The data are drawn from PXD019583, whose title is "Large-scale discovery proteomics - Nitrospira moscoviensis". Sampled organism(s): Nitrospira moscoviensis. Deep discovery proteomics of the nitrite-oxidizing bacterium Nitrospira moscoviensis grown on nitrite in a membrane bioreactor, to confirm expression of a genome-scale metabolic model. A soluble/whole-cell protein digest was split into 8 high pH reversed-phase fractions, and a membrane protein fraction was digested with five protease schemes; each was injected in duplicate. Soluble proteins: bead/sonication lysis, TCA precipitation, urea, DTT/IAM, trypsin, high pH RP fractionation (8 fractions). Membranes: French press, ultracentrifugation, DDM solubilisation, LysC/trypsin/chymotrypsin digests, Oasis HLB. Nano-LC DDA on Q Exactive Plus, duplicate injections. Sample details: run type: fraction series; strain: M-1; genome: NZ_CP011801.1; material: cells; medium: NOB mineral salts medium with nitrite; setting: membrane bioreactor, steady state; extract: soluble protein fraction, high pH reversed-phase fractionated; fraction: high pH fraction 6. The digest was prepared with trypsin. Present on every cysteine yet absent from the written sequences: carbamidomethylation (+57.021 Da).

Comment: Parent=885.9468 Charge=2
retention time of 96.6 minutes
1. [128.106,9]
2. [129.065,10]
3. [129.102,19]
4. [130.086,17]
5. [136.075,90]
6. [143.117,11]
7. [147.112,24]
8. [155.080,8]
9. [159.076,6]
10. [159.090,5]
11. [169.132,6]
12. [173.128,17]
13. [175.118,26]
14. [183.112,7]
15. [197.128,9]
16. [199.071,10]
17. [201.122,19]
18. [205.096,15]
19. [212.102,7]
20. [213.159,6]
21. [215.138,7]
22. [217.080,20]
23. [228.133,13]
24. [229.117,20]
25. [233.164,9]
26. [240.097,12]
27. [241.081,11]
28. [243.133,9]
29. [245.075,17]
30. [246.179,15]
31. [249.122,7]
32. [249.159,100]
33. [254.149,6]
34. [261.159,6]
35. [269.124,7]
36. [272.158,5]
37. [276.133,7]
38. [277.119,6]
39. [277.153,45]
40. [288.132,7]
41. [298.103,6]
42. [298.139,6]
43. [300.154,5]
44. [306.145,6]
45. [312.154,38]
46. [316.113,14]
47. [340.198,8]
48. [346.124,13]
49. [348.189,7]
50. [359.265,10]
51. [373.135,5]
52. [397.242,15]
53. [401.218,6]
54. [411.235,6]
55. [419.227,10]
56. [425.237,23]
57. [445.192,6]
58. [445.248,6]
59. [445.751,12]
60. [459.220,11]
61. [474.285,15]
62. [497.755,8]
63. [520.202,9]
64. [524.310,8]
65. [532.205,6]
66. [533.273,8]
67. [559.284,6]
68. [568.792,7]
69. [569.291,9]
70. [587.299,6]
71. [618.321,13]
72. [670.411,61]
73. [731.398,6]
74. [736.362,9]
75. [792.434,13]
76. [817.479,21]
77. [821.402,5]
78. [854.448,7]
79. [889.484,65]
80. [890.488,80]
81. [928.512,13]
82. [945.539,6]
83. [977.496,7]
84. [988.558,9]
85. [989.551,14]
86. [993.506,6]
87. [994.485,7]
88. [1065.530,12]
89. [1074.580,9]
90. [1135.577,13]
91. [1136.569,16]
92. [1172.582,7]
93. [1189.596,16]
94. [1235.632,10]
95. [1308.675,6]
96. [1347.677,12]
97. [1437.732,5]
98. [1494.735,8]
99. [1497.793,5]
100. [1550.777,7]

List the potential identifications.
1) YLFGTN[+0.9840]EQFPVDIVK (near certain)

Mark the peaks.
129.10: y1-H2O
130.09: y1-NH3
136.08: Imm-Y
147.11: y1
246.18: y2
249.16: a2
277.15: b2
288.13: int. FGT-H2O
306.15: int. FGT
312.15: int. PVD
346.12: int. TN[+0.9840]E
359.27: y3
373.14: int. N[+0.9840]EQ
419.23: int. LFGT
425.24: int. PVDI
459.22: int. FPVD
474.29: y4
520.20: int. N[+0.9840]EQF
524.31: int. PVDIV
670.41: y6
817.48: y7
928.51: y8-NH3
945.54: y8
1074.58: y9
1172.58: y10-NH3
1189.60: y10
1347.68: y12
1494.74: y13

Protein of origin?
Putative Nitrite oxidoreductase, cytochrome c containing membrane subunit (NITMOv2_3640, A0A0K2GHE3), residues 441 to 455.

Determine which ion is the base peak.
m/z 249.159 is labelled a2, which refers to the first 2 residues (YL), charge 1+, minus CO.

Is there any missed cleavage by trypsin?
No site was missed.

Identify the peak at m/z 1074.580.
The annotation at m/z 1074.580 is y9, which stands for the last 9 residues (EQFPVDIVK), charge 1+.